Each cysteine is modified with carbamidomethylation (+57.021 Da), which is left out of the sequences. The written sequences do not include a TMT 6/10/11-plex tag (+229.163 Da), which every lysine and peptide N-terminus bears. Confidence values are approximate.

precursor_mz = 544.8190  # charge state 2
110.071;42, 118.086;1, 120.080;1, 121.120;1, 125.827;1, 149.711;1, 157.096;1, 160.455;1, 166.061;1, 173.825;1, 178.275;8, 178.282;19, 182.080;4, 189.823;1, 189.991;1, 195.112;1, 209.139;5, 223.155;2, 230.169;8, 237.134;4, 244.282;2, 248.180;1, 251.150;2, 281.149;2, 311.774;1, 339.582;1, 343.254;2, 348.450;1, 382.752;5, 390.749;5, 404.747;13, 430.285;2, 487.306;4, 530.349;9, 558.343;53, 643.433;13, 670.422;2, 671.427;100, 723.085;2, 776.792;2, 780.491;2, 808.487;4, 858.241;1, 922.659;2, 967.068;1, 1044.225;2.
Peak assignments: 182.08 [y1+] | 281.15 [y2+] | 343.25 [b1+] | 430.29 [b2+] | 487.31 [b3+] | 558.34 [b4+] | 671.43 [b5+] | 808.49 [b6+] | 404.75 [b6++] | 530.35 [a4+] | 643.43 [a5+] | 780.49 [a6+] | 209.14 [internal HV-CO] | 223.16 [internal LH-CO] | 237.13 [internal HV] | 251.15 [internal LH] | 110.07 [immonium H] | 230.17 [tag ion]
Best match: LSGALHVY (firm)
Mods: only the fixed ones | Formula: C48[13C]4H82N11[15N]O13 | Precursor mass error: +0.5 ppm | Matched intensity: 79% | Bonds covered: 7 of 7 | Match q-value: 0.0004

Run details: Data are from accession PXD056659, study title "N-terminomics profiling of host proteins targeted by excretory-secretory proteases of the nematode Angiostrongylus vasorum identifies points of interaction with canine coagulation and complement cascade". Species listed for the study: Canis lupus familiaris and Angiostrongylus vasorum. Sample conditions: material: serum; health: healthy; tmt channels: Angiostrongylus vasorum ESP-treated and PBS control, 5 dogs each; extract: post-polymer N-terminal peptides (TAILS). Protease used: trypsin. The instrument in this experiment was Orbitrap Fusion Lumos; ions were fragmented by HCD.